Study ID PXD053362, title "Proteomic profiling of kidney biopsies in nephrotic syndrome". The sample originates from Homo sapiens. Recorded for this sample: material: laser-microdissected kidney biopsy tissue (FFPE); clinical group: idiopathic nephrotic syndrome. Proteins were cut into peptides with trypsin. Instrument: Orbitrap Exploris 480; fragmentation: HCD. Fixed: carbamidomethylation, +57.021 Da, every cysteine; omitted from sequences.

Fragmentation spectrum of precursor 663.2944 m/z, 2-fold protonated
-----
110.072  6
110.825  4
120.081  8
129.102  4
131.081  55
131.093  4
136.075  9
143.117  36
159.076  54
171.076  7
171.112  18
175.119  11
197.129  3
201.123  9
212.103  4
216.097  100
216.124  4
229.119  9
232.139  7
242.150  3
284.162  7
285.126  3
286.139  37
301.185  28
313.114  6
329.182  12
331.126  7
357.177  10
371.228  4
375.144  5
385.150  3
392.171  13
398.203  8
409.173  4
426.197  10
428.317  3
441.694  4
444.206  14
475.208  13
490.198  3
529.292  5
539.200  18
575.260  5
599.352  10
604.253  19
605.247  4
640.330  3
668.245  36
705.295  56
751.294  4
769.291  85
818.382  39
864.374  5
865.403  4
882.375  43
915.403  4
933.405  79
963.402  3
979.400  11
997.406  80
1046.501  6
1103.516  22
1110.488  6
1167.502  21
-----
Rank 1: SAGLDLTEM[Oxidation]CGR, probability 0.99
Modified residues: oxidation on M9
Calculated monoisotopic mass: 1324.5751 Da
Error: -0.7 ppm
Bond coverage: 10 of 11
Measured neutral mass: 1324.574 Da
Cleavage: one end was not made by the enzyme
Fragment ions:
a_2	131.081
int(GL-CO)	143.117
b_2	159.076
int(GL)	171.112
y_1	175.119
int(LD-CO)	201.123
b_3	216.097
int(LD)	229.119
y_2	232.139
int(AGL)	242.150
int(GLD)	286.139
a_4	301.185
b_4	329.182
int(AGLD)	357.177
y_3-NH3	375.144
y_6^2+	385.150
y_3	392.171
b_5-H2O	426.197
y_7^2+	441.694
b_5	444.206
y_4-CH4SO	475.208
y_8-H2O^2+	490.198
y_4	539.200
y_10-H2O^2+	575.260
b_7-H2O	640.330
y_5	668.245
y_6-CH4SO	705.295
y_6-H2O	751.294
y_6	769.291
y_7-CH4SO	818.382
y_7-H2O	864.374
y_7	882.375
y_8-CH4SO	933.405
y_8-H2O	979.400
y_8	997.406
y_10-CH4SO	1103.516
y_9	1110.488
y_10	1167.502